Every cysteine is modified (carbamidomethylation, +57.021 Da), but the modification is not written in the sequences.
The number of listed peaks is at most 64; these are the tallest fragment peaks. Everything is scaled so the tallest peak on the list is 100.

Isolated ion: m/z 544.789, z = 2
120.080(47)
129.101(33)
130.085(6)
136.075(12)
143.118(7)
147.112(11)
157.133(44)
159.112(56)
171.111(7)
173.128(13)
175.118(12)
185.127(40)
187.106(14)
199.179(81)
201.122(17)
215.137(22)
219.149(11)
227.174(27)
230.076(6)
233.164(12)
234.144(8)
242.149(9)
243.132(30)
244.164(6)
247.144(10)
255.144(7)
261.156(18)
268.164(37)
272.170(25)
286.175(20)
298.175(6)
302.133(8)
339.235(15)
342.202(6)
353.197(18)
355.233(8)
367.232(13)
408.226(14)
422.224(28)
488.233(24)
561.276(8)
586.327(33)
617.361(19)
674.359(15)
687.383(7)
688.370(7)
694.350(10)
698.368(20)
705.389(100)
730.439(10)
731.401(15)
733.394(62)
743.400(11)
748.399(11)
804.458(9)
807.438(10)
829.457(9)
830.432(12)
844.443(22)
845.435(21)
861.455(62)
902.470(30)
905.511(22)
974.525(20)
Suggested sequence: SVDILNNWK, highly likely
Theoretical neutral mass: 1087.5662 Da
Share of listed intensity explained: 14%
Protein: E3 ubiquitin-protein ligase etc-1 (etc-1, O17736)
Taxon: Caenorhabditis elegans
Observed mass: 1087.563 Da
Order not fixed by the main ion series: S1-V2, N6-W8
Explained peaks: 129.101 = y1-H2O, 130.085 = y1-NH3, 147.112 = y1, 159.112 = a2, 187.106 = b2, 302.133 = b3, 561.276 = y4, 674.359 = y5, 902.470 = y7

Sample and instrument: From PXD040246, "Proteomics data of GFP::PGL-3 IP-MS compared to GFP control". Sample organism: Caenorhabditis elegans. The sample: material: embryos; treatment: heat stress (26 °C); extract: GFP-Trap immunoprecipitation. Digestion was done with trypsin. MS instrument: Orbitrap Exploris 480 | fragmentation: HCD.